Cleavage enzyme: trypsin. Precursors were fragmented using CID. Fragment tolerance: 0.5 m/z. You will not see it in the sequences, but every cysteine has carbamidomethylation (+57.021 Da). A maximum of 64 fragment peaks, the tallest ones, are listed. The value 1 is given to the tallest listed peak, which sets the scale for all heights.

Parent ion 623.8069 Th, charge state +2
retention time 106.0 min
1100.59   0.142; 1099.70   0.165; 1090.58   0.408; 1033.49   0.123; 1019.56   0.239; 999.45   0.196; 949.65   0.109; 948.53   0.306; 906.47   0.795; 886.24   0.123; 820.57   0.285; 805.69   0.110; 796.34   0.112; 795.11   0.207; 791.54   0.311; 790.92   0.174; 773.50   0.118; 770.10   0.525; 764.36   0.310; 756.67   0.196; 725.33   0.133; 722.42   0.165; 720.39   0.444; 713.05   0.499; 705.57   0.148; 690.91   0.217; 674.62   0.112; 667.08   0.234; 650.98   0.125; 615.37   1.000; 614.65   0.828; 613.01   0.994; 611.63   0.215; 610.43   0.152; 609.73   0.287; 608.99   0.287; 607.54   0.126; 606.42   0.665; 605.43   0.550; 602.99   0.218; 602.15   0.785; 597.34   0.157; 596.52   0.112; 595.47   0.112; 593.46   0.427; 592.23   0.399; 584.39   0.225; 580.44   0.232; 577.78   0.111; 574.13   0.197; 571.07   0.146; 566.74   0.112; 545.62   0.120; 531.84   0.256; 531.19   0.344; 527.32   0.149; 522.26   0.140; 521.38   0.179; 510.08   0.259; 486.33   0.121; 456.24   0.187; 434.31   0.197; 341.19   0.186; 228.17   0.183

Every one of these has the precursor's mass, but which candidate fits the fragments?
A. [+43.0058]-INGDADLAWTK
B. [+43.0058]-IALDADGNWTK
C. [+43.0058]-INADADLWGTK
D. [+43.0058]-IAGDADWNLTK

Choose B, [+43.0058]-IALDADGNWTK.

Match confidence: 85%
Fragment assignments:
mz,ion
434.31,y3
605.43,y5
720.39,y6
791.54,y7
906.47,y8
1019.56,y9
1090.58,y10
228.17,b2
341.19,b3
456.24,b4
527.32,b5
999.45,b9
614.65,prec-H2O++